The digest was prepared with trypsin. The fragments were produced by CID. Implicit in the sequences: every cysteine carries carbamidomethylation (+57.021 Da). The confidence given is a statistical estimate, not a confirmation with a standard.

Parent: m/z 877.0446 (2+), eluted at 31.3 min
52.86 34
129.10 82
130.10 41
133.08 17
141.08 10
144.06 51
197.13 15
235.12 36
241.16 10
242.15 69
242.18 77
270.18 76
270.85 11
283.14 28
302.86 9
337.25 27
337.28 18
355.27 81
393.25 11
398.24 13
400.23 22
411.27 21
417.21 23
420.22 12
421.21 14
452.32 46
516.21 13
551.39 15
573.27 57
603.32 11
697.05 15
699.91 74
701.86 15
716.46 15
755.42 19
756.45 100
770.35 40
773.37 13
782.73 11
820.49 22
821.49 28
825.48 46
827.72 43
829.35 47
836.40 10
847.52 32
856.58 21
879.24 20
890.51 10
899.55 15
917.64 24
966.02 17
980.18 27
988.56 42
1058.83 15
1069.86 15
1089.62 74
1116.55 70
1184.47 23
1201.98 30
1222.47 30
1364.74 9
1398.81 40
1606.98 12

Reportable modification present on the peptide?
No, there is none to report.

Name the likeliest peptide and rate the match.
IKLPVITIPEELFLK (confidence 99%)

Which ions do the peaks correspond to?
y1-H2O (129.10), b2 (242.18), b3-H2O (337.25), b3 (355.27), b4 (452.32), b5 (551.39), y12 2+ (699.91), y13 2+ (756.45), y14 2+ (820.49), y8 (988.56), y9 (1089.62), y12 (1398.81), b14 (1606.98)

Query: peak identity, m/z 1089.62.
Peak m/z 1089.62 -> y9: the last 9 residues (TIPEELFLK), charge 1+.

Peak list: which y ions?
y8, y9, y12, y13 and y14.

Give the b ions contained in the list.
b2, b3, b4, b5 and b14.

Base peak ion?
The peak at m/z 756.45 belongs to y13 2+, i.e. the last 13 residues (LPVITIPEELFLK), charge 2+.